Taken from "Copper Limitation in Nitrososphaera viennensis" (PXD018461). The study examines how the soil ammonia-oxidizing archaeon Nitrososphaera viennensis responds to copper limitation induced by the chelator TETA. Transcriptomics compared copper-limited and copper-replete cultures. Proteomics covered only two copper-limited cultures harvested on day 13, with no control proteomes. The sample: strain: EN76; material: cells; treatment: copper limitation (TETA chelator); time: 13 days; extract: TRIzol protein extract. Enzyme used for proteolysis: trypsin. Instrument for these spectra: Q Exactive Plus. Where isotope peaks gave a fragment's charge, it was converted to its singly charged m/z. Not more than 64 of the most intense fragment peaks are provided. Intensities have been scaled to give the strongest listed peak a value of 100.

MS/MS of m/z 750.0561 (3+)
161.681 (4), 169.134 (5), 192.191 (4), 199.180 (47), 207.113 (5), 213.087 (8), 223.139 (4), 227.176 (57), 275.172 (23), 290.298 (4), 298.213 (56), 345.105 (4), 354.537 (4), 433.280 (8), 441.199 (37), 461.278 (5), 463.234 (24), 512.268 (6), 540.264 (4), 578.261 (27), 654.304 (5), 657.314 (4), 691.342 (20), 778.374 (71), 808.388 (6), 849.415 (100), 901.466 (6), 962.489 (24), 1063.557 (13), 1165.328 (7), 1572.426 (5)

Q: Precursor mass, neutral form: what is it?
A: Multiplying (m/z − 1.00728) by 3 gives a neutral mass of 2247.146 Da.

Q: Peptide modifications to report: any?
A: Nope.

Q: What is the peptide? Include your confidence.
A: ILAYPDLDVNATLASIDGMGAK
Confidence: 99%

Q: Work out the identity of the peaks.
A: 849.415 [y9+], 778.374 [y8+], 227.176 [b2+], 298.213 [b3+], 199.180 [a2+], 441.199 [internal-PDLD], 578.261 [y6+], 463.234 [y5+], 962.489 [y10+], 275.172 [y3+], 691.342 [y7+], 1063.557 [y11+], 213.087 [internal-PD], 433.280 [a4+], 901.466 [b8+], 461.278 [b4+], 540.264 [internal-PDLDV]

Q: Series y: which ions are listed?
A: y3, y5, y6, y7, y8, y9, y10 and y11.

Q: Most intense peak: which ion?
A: That's y9+ at m/z 849.415, in other words the last 9 residues (ASIDGMGAK), charge 1+.